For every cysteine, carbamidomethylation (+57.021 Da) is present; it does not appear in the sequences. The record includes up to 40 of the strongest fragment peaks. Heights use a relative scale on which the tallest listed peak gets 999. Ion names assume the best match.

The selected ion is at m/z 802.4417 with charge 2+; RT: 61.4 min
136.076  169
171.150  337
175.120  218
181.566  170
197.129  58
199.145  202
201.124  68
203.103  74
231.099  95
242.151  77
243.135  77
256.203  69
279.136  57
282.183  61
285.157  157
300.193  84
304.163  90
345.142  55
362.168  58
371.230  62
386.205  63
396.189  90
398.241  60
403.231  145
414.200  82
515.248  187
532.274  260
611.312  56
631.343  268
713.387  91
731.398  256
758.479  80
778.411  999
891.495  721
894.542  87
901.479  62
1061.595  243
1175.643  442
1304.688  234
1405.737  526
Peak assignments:
a2: 171.150
y1: 175.120
b2: 199.145
internal-VT: 201.124
internal-TE-CO: 203.103
internal-TE: 231.099
b3-H2O: 282.183
internal-NK(+42.01): 285.157
b3: 300.193
y2: 304.163
internal-TEN: 345.142
y3-NH3: 386.205
internal-ENK(+42.01)-H2O: 396.189
internal-NK(+42.01)I: 398.241
y3: 403.231
internal-ENK(+42.01): 414.200
y4-NH3: 515.248
y4: 532.274
y5: 631.343
b6: 713.387
y6: 778.411
y7: 891.495
y8: 1061.595
y9: 1175.643
y10: 1304.688
y11: 1405.737
Sequences that fit: {"VVTENK(+42.01)IFVEVER": 0.99}
Modified residues: acetylation on K6
Elemental formula: C72H118N18O23
Theoretical neutral mass: 1602.8617 Da
Precursor error: +4.4 ppm
Protein match: 26S proteasome regulatory subunit RPN5 (RPN5, Q12250)
Residues: 124-136
Precursor neutral mass: 1602.869 Da
Order taken from the database: none

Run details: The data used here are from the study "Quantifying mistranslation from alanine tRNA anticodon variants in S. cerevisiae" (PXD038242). This sample is of Saccharomyces cerevisiae origin. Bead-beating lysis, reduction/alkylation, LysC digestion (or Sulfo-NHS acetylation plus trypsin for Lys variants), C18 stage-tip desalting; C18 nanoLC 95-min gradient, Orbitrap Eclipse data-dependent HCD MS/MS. Experimental condition: material: cells; medium: medium lacking leucine and uracil. The peptides result from digestion with trypsin. These are HCD spectra acquired on Orbitrap Eclipse.